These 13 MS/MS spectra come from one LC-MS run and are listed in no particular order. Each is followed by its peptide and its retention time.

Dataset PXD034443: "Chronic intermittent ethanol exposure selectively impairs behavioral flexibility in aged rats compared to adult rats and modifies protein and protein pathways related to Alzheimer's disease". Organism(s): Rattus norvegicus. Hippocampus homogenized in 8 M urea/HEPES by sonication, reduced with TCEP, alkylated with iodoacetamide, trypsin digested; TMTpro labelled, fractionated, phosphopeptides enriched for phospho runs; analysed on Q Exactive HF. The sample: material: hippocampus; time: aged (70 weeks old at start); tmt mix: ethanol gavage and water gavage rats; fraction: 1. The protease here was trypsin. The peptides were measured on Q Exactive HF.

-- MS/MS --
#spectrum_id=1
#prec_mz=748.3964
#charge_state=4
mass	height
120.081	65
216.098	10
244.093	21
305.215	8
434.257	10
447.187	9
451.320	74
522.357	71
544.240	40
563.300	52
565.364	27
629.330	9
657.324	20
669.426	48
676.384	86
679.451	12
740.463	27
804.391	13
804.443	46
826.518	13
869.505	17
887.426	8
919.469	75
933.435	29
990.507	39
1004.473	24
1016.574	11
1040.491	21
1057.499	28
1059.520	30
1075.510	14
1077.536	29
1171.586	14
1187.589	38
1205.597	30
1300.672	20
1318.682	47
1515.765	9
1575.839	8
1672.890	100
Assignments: {"y12": 1672.890, "b3": 676.384, "b5": 919.469, "y1": 451.320, "y2": 522.357, "F immonium": 120.081, "b2": 563.300, "y3": 669.426, "b9": 1318.682, "b4": 804.443, "int PPSFD": 544.240, "b6": 990.507, "b8-H2O": 1187.589, "b8": 1205.597, "b7-H2O": 1059.520, "b7": 1077.536, "y4": 740.463, "int QD": 244.093, "b9-H2O": 1300.672, "int PPSFDL": 657.324, "y5": 869.505, "y6": 1016.574, "b1": 434.257, "int SQ": 216.098, "int PSFD": 447.187, "cleaved tag": 305.215, "y11": 1575.839}
Assignment: (tmtpro)-EEIQDASQLPPSFDLFEAFAK(tmtpro) (confidence 0.99)
Retention time: 102.9 min

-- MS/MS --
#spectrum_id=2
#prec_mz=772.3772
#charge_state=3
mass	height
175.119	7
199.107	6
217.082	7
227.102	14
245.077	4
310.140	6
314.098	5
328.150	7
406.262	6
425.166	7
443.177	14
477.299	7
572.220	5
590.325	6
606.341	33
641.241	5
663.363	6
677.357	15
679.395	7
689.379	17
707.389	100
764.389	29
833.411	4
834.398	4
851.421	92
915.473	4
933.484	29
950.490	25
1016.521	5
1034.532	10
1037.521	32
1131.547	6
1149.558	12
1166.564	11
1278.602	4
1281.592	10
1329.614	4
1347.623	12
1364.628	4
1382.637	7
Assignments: {"b4": 707.389, "y8": 851.421, "b3": 606.341, "y10": 1037.521, "y7": 764.389, "b6": 933.484, "y9": 950.490, "b4-H2O": 689.379, "y6": 677.357, "int PETD": 443.177, "int PE": 227.102, "b8": 1149.558, "b10-H2O": 1347.623, "y11": 1166.564, "b7": 1034.532, "y12": 1281.592, "int TD": 217.082, "y1": 175.119, "a4": 679.395, "y13": 1382.637, "int ETP": 328.150, "b2": 477.299, "int TP": 199.107, "b8-H2O": 1131.547, "int ETP-H2O": 310.140, "b1": 406.262, "y5": 590.325, "int PETDE": 572.220, "b7-H2O": 1016.521, "b6-H2O": 915.473, "b9": 1278.602, "y8-NH3": 834.398, "y8-H2O": 833.411, "int DE": 245.077, "y13-H2O": 1364.628}
Assignment: (tmtpro)-TAETPETDESVSSSNTSLR (confidence 0.99)
Retention time: 39.2 min

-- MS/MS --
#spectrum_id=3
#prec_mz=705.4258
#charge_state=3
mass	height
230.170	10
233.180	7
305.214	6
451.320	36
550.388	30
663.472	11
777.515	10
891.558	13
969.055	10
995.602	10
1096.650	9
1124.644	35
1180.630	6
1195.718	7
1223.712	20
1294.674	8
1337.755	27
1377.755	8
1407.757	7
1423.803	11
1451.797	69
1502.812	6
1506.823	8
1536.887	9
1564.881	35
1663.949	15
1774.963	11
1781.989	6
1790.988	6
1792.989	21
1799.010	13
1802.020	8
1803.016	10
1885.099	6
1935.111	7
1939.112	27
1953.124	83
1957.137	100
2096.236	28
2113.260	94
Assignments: {"b7": 1451.797, "y1": 451.320, "b4": 1124.644, "b8": 1564.881, "y2": 550.388, "b6": 1337.755, "b5": 1223.712, "b9": 1663.949, "y5": 891.558, "y3": 663.472, "a7": 1423.803, "b3": 995.602, "y4": 777.515, "a4": 1096.650, "a8": 1536.887, "y9": 1377.755, "a5": 1195.718, "cleaved tag": 305.214}
Assignment: (tmtpro)-K(tmtpro)EEEVNNLVK(tmtpro) (confidence 0.99)
Retention time: 48.7 min

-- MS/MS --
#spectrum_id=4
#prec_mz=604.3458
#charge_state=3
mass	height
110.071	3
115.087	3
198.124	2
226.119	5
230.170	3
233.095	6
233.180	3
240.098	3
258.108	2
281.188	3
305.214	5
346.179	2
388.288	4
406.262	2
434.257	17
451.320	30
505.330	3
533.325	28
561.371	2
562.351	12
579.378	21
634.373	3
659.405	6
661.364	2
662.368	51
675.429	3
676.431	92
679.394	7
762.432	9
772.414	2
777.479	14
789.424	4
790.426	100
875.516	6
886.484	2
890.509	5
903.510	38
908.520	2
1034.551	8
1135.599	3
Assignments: {"b4": 790.426, "y3": 676.431, "b3": 662.368, "b5": 903.510, "y1": 451.320, "b2": 533.325, "y2": 579.378, "b1": 434.257, "y4": 777.479, "y2-NH3": 562.351, "a4": 762.432, "b6": 1034.551, "y3-NH3": 659.405, "a5": 875.516, "int MT": 233.095, "cleaved tag": 305.214, "int PQ": 226.119, "y5-H2O": 890.509, "b7": 1135.599, "int EQ-H2O": 240.098, "a3": 634.373, "a2": 505.330, "y5": 908.520, "int EQ": 258.108, "int PQ-CO": 198.124, "b5-NH3": 886.484, "b4-H2O": 772.414, "a1": 406.262, "y2-H2O": 561.371, "int LMT": 346.179}
Assignment: (tmtpro)-EVEQLMTPQK(tmtpro) (confidence 0.99)
Retention time: 62.3 min

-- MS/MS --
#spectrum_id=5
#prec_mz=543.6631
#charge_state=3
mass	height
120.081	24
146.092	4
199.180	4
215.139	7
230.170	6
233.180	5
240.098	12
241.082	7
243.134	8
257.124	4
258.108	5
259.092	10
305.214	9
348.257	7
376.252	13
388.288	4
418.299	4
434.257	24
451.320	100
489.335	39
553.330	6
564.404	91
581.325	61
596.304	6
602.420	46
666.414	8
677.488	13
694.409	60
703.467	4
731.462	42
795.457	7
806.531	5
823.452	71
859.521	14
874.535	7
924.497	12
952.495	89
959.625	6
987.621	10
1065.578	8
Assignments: {"y1": 451.320, "y2": 564.404, "b5": 952.495, "b4": 823.452, "b2": 581.325, "b3": 694.409, "b1": 434.257, "F immonium": 120.081, "y3": 677.488, "a5": 924.497, "int EE": 259.092, "cleaved tag": 305.214, "a3": 666.414, "b6": 1065.578, "int LE": 243.134, "int EE-H2O": 241.082, "a4": 795.457, "int LE-CO": 215.139, "a2": 553.330, "y4": 806.531}
Assignment: (tmtpro)-EFLEEIIK(tmtpro) (confidence 0.85) / (tmtpro)-EFLEELLK(tmtpro) (confidence 0.15)
Retention time: 88.1 min

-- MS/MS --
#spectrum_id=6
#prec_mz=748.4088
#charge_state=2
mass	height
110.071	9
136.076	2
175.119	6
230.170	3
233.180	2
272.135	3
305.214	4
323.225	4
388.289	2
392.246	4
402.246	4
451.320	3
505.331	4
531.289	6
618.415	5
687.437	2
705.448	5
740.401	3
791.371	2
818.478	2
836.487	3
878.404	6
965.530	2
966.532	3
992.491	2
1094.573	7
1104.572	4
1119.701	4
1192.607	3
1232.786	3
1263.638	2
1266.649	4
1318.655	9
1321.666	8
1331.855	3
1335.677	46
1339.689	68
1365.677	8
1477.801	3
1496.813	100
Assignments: {"b7": 1094.573, "y1": 175.119, "y7": 878.404, "y4": 531.289, "b3": 618.415, "b4": 705.448, "y3": 402.246, "b2": 505.331, "cleaved tag": 305.214, "b1": 392.246, "y9": 1104.572, "y2-NH3": 272.135, "b5": 836.487, "b6 13C": 966.532, "b4-H2O": 687.437, "b6": 965.530, "y6": 791.371, "b5-H2O": 818.478}
Assignment: (tmtpro)-SLISMEEINR (confidence 0.99)
Retention time: 64.7 min

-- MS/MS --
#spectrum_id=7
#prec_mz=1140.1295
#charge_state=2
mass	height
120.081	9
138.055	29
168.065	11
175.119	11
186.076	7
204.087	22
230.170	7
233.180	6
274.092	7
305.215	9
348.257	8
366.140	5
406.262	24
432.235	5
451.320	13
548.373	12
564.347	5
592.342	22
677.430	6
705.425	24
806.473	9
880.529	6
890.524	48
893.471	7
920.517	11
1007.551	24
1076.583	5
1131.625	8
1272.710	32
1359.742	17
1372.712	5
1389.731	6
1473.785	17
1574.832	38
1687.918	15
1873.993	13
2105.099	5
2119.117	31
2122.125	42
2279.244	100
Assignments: {"prec": 2279.244, "y7": 890.524, "y14": 1574.832, "y11": 1272.710, "b3": 705.425, "b6": 1007.551, "b1": 406.262, "b2": 592.342, "y13": 1473.785, "y12": 1359.742, "y15": 1687.918, "y16": 1873.993, "b5": 920.517, "y1": 175.119, "F immonium": 120.081, "cleaved tag": 305.215, "b4": 806.473, "prec-NH3++": 1131.625, "a3": 677.430, "b10": 1389.731, "a2": 564.347, "b10-NH3": 1372.712, "y3": 432.235, "y9": 1076.583}
Assignment: (tmtpro)-TWITNSPVADLFVVWAR (confidence 0.99)
Retention time: 106.1 min

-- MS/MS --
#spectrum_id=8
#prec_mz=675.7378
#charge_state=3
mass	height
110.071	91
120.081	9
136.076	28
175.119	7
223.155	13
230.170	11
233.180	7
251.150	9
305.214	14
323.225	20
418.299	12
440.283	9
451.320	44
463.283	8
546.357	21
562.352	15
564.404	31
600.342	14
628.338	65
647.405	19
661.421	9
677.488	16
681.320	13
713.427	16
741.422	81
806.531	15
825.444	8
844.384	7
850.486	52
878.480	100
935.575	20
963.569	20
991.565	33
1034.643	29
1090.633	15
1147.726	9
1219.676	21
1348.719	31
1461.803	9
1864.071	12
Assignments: {"b5": 878.480, "H immonium": 110.071, "b4": 741.422, "b3": 628.338, "a5": 850.486, "y1": 451.320, "b6": 991.565, "b9": 1348.719, "y2": 564.404, "y6": 1034.643, "b8": 1219.676, "y5": 935.575, "a6": 963.569, "a4": 713.427, "y3": 677.488, "b7": 1090.633, "y4": 806.531, "a3": 600.342, "cleaved tag": 305.214, "int HI-CO": 223.155, "y7": 1147.726, "int HI": 251.150, "b10": 1461.803, "a2": 463.283}
Assignment: (tmtpro)-EGHIHIVEELLK(tmtpro) (confidence 0.99)
Retention time: 62.8 min

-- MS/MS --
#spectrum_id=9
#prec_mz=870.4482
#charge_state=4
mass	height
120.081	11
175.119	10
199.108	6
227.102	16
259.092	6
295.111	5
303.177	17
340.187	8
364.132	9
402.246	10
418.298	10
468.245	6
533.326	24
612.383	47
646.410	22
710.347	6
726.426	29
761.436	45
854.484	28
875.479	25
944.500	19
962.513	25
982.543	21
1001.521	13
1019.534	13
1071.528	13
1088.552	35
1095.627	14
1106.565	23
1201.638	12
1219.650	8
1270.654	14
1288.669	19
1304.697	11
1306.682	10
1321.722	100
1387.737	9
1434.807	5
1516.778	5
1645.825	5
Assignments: {"y11": 1321.722, "y5": 612.383, "b4": 761.436, "b8-H2O": 1088.552, "y6": 726.426, "y7": 854.484, "b6": 962.513, "b5": 875.479, "b2": 533.326, "b8": 1106.565, "b3": 646.410, "y8": 982.543, "b10-H2O": 1288.669, "b6-H2O": 944.500, "y2": 303.177, "int PE": 227.102, "y9": 1095.627, "b7-H2O": 1001.521, "b7": 1019.534, "b9-H2O": 1201.638, "F immonium": 120.081, "y11-NH3": 1304.697, "b10": 1306.682, "y3": 402.246, "b1": 418.298, "y1": 175.119, "b11-H2O": 1387.737, "int LPE": 340.187, "b9": 1219.650, "int PE-CO": 199.108, "int EE": 259.092, "int PELQQN": 710.347, "int PELQ": 468.245, "b12-H2O": 1516.778, "int FM(ox)": 295.111, "b13-H2O": 1645.825, "y12": 1434.807}
Assignment: (tmtpro)-LDLDNSGSLSVEEFM(ox)SLPELQQNPLVQR (confidence 0.99)
Retention time: 99.3 min

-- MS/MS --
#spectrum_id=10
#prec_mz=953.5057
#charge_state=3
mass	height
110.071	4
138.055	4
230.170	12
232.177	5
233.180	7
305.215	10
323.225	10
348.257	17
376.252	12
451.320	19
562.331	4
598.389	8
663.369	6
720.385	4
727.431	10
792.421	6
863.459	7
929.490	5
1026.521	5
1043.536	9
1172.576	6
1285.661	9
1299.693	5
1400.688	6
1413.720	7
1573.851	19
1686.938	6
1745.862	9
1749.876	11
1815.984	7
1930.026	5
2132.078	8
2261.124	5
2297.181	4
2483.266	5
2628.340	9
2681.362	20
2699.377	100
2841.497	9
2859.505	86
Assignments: {"y1": 451.320, "b8": 1573.851, "a1": 348.257, "b1": 376.252, "y3": 727.431, "cleaved tag": 305.215, "y8": 1285.661, "y6": 1043.536, "b13": 2132.078, "y2": 598.389, "b10": 1815.984, "b5": 863.459, "y9": 1400.688, "b9": 1686.938, "b4": 792.421, "y7": 1172.576, "y15": 2483.266, "y5": 929.490, "b6": 1026.521, "b14": 2261.124, "b11": 1930.026, "b2": 562.331, "y14": 2297.181}
Assignment: (tmtpro)-AWTEAYK(tmtpro)DLENSDEFK(tmtpro) (confidence 0.99)
Retention time: 78.2 min

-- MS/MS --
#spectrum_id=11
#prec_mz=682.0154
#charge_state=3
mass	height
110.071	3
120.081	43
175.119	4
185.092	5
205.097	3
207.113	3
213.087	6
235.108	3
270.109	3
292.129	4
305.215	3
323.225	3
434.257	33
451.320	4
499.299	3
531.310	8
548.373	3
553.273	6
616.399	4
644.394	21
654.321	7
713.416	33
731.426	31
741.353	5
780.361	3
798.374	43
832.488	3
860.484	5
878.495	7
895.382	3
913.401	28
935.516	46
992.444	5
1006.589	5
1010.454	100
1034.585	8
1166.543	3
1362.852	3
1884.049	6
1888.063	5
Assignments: {"y10": 1010.454, "b6": 935.516, "F immonium": 120.081, "y8": 798.374, "b4-H2O": 713.416, "b1": 434.257, "b4": 731.426, "y9": 913.401, "b3": 644.394, "b2": 531.310, "b7": 1034.585, "y6": 654.321, "b5": 878.495, "y5": 553.273, "int PD": 213.087, "a7": 1006.589, "b5-H2O": 860.484, "y10-H2O": 992.444, "y7": 741.353, "int PD-CO": 185.092, "a3": 616.399, "int SFG": 292.129, "y1": 175.119, "int PDG": 270.109, "int SF": 235.108, "cleaved tag": 305.215, "y8-H2O": 780.361, "int SF-CO": 207.113, "y12": 1166.543, "int FG": 205.097}
Assignment: (tmtpro)-EPLSFGVPDGSTGFSSR (confidence 0.99)
Retention time: 76.4 min

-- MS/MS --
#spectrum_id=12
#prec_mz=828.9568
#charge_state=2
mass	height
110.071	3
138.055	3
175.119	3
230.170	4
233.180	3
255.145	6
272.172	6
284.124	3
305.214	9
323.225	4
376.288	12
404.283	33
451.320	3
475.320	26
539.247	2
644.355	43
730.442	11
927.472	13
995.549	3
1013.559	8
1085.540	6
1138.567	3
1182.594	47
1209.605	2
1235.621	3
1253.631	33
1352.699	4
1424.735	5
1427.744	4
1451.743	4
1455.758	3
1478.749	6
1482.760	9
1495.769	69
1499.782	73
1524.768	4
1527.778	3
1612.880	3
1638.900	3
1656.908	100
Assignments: {"prec": 1656.908, "y11": 1182.594, "y5": 644.355, "b1": 404.283, "y12": 1253.631, "b2": 475.320, "y8": 927.472, "a1": 376.288, "b5": 730.442, "cleaved tag": 305.214, "b8": 1013.559, "y2": 272.172, "y10": 1085.540, "y2-NH3": 255.145, "y1": 175.119, "b8-H2O": 995.549, "y12-H2O": 1235.621, "int PAD": 284.124, "int PGTPAD": 539.247}
Assignment: (tmtpro)-VAPGTPADLC(cam)VPR (confidence 0.99)
Retention time: 60.3 min

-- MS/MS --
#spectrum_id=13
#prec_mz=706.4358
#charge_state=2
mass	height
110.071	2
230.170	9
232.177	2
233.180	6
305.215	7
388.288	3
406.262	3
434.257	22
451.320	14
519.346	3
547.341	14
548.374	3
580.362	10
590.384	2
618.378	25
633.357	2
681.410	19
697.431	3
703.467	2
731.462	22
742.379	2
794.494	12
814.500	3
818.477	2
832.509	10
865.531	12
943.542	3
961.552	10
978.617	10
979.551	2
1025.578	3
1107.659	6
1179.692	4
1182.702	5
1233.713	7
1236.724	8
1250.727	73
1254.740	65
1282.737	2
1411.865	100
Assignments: {"prec": 1411.865, "b3": 618.378, "b1": 434.257, "b4": 731.462, "y3": 681.410, "b2": 547.341, "y1": 451.320, "y4": 794.494, "y5": 865.531, "y6": 978.617, "b6": 961.552, "b5": 832.509, "y2": 580.362, "cleaved tag": 305.215, "b6-H2O": 943.542, "a1": 406.262, "prec-H2O++": 697.431, "b5-H2O": 814.500, "a2": 519.346, "a3": 590.384, "a4": 703.467}
Assignment: (tmtpro)-ELALTEK(tmtpro) (confidence 0.99)
Retention time: 57.0 min